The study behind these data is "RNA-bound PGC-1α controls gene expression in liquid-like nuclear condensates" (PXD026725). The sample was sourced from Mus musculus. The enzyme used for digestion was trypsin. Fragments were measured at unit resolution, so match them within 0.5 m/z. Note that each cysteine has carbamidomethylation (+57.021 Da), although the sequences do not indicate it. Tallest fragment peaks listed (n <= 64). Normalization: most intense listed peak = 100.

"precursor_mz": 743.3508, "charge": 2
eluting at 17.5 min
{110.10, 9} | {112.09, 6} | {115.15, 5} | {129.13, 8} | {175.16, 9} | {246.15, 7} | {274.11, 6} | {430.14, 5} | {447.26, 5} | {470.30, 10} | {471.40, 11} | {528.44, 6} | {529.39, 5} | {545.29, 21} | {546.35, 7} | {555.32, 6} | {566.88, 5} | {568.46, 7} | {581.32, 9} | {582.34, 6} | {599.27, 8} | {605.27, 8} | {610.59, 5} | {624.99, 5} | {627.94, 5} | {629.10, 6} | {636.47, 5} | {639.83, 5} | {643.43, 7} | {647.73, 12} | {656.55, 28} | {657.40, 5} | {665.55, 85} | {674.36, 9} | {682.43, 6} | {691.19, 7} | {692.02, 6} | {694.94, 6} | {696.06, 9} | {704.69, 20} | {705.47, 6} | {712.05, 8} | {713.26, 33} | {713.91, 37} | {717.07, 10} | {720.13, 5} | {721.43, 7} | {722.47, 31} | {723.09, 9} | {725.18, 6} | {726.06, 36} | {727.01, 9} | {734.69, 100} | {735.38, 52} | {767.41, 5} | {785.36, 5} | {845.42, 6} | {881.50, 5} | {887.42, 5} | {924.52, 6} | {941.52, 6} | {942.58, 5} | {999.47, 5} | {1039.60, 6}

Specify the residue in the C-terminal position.
Arginine (R)

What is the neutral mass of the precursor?
The calculation (m/z − 1.00728) × 2 returns 1484.687 Da.

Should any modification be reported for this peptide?
No reportable modification.

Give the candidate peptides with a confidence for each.
SWRDEGREHTGR 0.99

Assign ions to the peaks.
prec-18^2 734.69
b6-18 713.26
b11^2 656.55
b4 545.29
y8^2 471.40
y4 470.30
y5-18 581.32
y1 175.16
H immonium 110.10
b5 674.36
y5 599.27
a2 246.15
b4 13C 546.35
b2 274.11
y8-17 924.52
y8 941.52
b3 430.14
b8-17 999.47
b7 887.42